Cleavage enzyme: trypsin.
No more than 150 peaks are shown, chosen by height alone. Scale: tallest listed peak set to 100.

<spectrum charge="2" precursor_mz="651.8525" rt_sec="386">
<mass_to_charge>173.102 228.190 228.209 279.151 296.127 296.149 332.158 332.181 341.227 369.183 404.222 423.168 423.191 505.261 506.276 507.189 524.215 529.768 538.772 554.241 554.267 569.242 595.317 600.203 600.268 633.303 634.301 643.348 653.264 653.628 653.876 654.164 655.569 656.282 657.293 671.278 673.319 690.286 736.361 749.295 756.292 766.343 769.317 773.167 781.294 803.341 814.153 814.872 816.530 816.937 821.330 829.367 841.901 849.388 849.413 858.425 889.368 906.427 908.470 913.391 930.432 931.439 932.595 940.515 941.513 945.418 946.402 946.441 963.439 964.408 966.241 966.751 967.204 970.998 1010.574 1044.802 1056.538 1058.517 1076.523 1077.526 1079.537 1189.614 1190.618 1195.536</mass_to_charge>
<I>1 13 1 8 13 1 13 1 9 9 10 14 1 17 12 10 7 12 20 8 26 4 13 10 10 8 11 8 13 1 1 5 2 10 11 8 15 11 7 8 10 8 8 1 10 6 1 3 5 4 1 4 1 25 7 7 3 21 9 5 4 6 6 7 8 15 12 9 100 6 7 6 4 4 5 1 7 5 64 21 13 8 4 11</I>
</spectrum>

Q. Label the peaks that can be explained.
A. 404.222 is y3 +EQK; 505.261 is y4 +T; 634.301 is y5 +E; 849.388 is y7 +NT; 906.427 is y8 +G; 963.439 is y9 +G; 1076.523 is y10 +I; 538.772 is y10++; 1189.614 is y11 +L; 595.317 is y11++; 945.418 is y9-H2O; 946.402 is y9-NH3; 1058.517 is y10-H2O; 529.768 is y10-H2O++; 643.348 is precursor-NH3++; 1077.526 is y10 iso1; 1190.618 is y11 iso1

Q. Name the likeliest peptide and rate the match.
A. ILIGGNTETEQK (prob. 0.99)